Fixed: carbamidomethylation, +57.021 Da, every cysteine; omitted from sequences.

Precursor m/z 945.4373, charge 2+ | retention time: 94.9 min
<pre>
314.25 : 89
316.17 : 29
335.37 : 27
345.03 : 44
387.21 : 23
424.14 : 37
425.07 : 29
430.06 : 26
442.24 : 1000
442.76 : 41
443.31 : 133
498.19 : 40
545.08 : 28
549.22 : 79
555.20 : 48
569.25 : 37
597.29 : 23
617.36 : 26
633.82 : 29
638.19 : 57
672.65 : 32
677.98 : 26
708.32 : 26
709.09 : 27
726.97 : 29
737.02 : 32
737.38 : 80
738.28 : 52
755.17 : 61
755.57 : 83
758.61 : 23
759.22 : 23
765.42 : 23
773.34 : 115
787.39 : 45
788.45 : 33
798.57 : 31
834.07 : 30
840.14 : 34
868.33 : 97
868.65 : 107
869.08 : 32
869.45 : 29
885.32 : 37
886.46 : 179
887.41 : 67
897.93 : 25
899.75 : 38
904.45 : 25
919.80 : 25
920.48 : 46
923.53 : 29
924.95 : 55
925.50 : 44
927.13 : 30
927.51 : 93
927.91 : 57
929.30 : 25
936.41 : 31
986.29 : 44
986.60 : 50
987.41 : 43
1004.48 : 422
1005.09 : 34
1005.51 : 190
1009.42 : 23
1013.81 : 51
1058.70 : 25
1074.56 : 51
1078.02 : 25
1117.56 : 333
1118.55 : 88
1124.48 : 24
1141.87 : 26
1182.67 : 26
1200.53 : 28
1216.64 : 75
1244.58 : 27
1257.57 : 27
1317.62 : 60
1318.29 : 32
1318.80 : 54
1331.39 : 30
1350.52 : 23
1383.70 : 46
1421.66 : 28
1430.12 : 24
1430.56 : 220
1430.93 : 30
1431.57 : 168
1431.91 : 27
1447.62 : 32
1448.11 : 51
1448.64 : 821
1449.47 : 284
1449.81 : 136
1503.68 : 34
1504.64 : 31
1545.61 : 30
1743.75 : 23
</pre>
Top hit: EQEWTVIGCDMVPPTK [almost certain, 99%]
Modifications: only the fixed ones; Calculated monoisotopic mass: 1888.8699 Da; Mass error: -5.2 ppm; Share of listed intensity explained: 54%; Organism: Prymnesium parvum
Identified fragments: b3 = 387.21, y4 = 442.24, b4-18 = 555.20, b6 = 773.34, y7 = 787.39, b7-18 = 868.33, b7 = 886.46, b7 13C = 887.41, b8-18 = 925.50, y9 = 1004.48, y10 = 1117.56, y10 13C = 1118.55, b10-18 = 1200.53, y11 = 1216.64, y12 = 1317.62, b12-18 = 1430.56, b12 = 1448.64, b12 13C = 1449.47, y13 = 1503.68, y13 13C = 1504.64, b13 = 1545.61, b15 = 1743.75

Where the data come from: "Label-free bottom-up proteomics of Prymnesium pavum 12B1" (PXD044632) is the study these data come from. The sample was sourced from Prymnesium parvum. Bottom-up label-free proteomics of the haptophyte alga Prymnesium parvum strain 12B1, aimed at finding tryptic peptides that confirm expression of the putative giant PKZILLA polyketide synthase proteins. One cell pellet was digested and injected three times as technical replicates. Protein cleavage by trypsin. Instrument = Orbitrap Fusion; fragmentation = CID. MS2 resolution: low (0.5 m/z tolerance).